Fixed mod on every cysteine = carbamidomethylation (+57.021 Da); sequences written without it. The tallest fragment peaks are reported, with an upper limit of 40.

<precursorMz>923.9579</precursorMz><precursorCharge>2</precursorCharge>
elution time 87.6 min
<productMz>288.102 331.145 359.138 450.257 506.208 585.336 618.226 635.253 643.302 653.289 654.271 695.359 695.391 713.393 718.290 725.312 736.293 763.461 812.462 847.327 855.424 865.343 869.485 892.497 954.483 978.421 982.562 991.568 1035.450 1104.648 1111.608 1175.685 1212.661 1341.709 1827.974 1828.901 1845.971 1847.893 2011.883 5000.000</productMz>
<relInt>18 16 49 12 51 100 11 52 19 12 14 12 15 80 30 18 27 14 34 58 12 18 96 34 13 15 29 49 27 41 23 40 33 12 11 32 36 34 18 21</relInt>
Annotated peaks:
288.10 → b2
331.15 → a3
359.14 → b3
506.21 → b4
585.34 → y5
618.23 → b5-NH3
635.25 → b5
695.39 → y6-H2O
713.39 → y6
718.29 → b6-H2O
736.29 → b6
812.46 → y7
847.33 → b7-H2O
865.34 → b7
869.49 → y8
978.42 → b8
982.56 → y9
1035.45 → b9
1111.61 → y10
1212.66 → y11
1341.71 → y12
Interpretation: (ac)-MNAFETELGVQPEIAR [99%]
Formula: C80H127N21O27S | Precursor error: +4.4 ppm | Matched intensity: 64% | Residues whose order the peaks leave open: M1-N2, P12-R16

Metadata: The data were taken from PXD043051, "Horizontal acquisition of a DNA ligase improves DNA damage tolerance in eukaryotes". The sample under study is from Adineta vaga. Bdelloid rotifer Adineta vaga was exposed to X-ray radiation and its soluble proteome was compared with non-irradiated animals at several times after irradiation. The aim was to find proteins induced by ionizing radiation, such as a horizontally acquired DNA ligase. Digested with trypsin. Instrument | timsTOF Pro.